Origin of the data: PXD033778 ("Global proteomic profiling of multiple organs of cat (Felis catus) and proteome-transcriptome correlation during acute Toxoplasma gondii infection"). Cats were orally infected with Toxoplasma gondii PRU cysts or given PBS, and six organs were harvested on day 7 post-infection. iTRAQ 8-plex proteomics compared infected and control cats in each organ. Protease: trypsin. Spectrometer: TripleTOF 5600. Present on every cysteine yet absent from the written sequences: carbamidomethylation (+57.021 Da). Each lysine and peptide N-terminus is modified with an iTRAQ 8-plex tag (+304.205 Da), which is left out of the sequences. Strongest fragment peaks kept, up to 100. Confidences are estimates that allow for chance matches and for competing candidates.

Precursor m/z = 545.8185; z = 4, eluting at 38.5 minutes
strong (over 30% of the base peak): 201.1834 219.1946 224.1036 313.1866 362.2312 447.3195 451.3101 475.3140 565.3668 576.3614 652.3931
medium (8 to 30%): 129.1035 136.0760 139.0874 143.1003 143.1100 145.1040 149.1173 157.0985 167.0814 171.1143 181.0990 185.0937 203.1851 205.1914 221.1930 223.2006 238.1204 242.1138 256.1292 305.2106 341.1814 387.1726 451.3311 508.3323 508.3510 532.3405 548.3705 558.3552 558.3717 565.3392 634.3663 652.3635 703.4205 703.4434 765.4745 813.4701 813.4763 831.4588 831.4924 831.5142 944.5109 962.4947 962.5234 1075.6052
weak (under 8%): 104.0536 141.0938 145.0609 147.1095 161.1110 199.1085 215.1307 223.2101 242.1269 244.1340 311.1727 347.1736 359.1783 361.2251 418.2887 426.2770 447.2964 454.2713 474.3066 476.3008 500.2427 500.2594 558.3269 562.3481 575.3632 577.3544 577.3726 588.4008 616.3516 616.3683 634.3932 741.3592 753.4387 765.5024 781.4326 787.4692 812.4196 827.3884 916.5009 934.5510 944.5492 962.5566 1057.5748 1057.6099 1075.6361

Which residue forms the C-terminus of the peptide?
Lysine, written K.

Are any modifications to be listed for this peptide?
None to report.

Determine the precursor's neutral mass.
Multiplying (m/z − 1.00728) by 4 gives a neutral mass of 2179.245 Da.

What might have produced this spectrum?
GLTPTGMLPSGVLSGGK
Certainty: secure, 99%
Alternatives: none in contention

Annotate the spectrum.
b2 = 475.3140 | b1 = 362.2312 | b3 = 576.3614 | a2 = 447.3195 | y4 = 652.3931 | y1 = 451.3101 | int(PSG-H2O) = 224.1036 | y3 = 565.3668 | b7 = 962.5234 | int(PSG) = 242.1138 | b3-H2O = 558.3552 | tag ion = 305.2106 | b6 = 831.4924 | y2 = 508.3323 | int(PSGV) = 341.1814 | int(PTG) = 256.1292 | a3 = 548.3705 | b7-H2O = 944.5109 | y5 = 765.4745 | y4-H2O = 634.3663 | b6-H2O = 813.4763 | b8 = 1075.6052 | Imm-M = 104.0536 | b8-H2O = 1057.6099

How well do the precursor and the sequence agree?
Taking 545.8197 as the calculated m/z, the error equals -2.2 ppm.

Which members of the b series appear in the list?
b1, b2, b3, b6, b7 and b8.

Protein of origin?
Serine/threonine-protein phosphatase (PPP3CA, A0ABI7YKJ5), residues 425 to 441.